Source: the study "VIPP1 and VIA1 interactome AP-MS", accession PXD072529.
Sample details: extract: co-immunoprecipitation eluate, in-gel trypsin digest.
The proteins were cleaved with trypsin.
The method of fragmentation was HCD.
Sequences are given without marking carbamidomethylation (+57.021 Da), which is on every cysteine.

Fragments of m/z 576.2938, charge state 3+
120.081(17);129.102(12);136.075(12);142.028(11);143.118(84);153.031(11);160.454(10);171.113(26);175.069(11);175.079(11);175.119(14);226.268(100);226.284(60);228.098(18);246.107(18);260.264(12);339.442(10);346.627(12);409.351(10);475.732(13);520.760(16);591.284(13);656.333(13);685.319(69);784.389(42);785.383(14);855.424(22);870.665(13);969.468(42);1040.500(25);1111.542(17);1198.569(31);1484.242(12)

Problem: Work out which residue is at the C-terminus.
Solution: Arginine, written R.

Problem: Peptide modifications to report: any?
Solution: No, none to report.

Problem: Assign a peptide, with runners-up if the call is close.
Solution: GLSSALSAANAVCNHVR
Posterior probability: 0.99
Runners-up: none found

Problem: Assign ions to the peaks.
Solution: 175.119 is y(1) | 685.319 is y(5) | 784.389 is y(6) | 855.424 is y(7) | 969.468 is y(8) | 1040.500 is y(9) | 520.760 is y(9)^2 | 1111.542 is y(10) | 1198.569 is y(11) | 656.333 is y(12)^2 | 171.113 is b(2) | 143.118 is a(2) | 175.069 is int. SS | 228.098 is int. SSA-18 | 246.107 is int. SSA

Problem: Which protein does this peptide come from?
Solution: Malate dehydrogenase (CHLRE_02g145800v5, A0A2K3E3Q0, Chlamydomonas reinhardtii), residues 265 to 281 (not unique: other genes encoding it, 1).